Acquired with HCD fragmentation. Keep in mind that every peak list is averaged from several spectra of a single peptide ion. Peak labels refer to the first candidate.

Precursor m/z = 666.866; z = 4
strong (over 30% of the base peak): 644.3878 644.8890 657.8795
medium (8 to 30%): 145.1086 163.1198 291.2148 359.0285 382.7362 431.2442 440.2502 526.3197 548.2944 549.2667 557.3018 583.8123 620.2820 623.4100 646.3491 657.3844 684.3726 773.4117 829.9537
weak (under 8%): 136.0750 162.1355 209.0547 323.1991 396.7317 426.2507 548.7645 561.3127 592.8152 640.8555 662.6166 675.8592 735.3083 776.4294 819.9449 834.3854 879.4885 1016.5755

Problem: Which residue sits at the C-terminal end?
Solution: Lysine (K).

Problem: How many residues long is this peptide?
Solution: Residue count: 19.

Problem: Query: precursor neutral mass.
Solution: Multiplying (m/z − 1.00728) by 4 gives a neutral mass of 2663.435 Da.

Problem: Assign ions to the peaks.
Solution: y1 +K[+144.1021] 291.2148, y7^2+ 526.3197, y9^2+ +ND 640.8555, y10^2+ +S 684.3726, y12^2+ +AL 776.4294, y13^2+ +S 819.9449, b3^2+ +[+144.1021]-K[+144.1021]NN 323.1991, b4^2+ +F 396.7317, b5 +S 879.4885, b5^2+ 440.2502, b7^2+ +FS 557.3018, b8^2+ +A 592.8152, y10-NH3^2+ 675.8592, b5-H2O^2+ 431.2442, b7-H2O^2+ 548.2944, precursor-NH3^4+ 662.6166, whole tag 145.1086

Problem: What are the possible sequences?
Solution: [+144.1021]-K[+144.1021]NNFSFSALSNDSNSVTK[+144.1021]K[+144.1021]
Confidence in the match: 0.99

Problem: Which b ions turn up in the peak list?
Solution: b3, b4, b5, b7 and b8.

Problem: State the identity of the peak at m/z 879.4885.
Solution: Ion b5 is the peak at m/z 879.4885: the first 5 residues (KNNFS), charge 1+.

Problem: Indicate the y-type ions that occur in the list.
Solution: y1, y7, y9, y10, y12 and y13.